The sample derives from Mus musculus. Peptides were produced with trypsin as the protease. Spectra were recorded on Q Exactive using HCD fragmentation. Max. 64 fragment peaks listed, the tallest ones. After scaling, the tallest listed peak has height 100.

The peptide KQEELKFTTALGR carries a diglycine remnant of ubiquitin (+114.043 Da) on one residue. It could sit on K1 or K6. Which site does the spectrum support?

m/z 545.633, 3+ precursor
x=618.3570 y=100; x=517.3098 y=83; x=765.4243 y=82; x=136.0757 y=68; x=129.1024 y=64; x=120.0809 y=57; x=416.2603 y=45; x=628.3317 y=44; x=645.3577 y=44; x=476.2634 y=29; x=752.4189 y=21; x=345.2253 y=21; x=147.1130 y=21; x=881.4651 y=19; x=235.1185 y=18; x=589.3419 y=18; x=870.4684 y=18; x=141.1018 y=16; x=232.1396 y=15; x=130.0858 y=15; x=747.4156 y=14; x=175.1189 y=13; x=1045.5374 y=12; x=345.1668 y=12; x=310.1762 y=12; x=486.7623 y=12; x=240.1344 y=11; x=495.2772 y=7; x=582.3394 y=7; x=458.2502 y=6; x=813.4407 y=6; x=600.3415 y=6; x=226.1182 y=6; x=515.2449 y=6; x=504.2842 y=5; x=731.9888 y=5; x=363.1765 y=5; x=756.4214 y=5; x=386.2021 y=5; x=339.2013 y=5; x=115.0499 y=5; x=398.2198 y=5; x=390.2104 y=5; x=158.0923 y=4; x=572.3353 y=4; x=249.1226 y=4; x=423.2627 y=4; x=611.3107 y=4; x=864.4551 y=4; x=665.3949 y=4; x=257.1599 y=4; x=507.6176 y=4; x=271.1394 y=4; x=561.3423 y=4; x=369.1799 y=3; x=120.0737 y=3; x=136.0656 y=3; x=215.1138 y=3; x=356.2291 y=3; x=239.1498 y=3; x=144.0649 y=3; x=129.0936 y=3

The evidence from y8^2+ at 504.2842, b4 at 515.2449 and b5 at 628.3317 fits K6 and not K1. The peptide is KQEELK[+114.0429]FTTALGR; the site is K6.

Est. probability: 99%
Fragment assignments:
- 175.12: y1
- 232.14: y2
- 345.23: y3
- 416.26: y4
- 517.31: y5
- 618.36: y6
- 765.42: y7
- 504.28: y8^2+
- 257.16: b2
- 386.20: b3
- 515.24: b4
- 628.33: b5
- 870.47: b6
- 158.09: y1-17
- 215.11: y2-17
- 600.34: y6-18
- 747.42: y7-18
- 495.28: y8-18^2+
- 239.15: b2-18
- 240.13: b2-17
- 120.08: b2-18^2+
- 369.18: b3-17
- 249.12: b4-18^2+
- 611.31: b5-17
- 356.23: internal LK[+114.0429]
- 390.21: internal K[+114.0429]F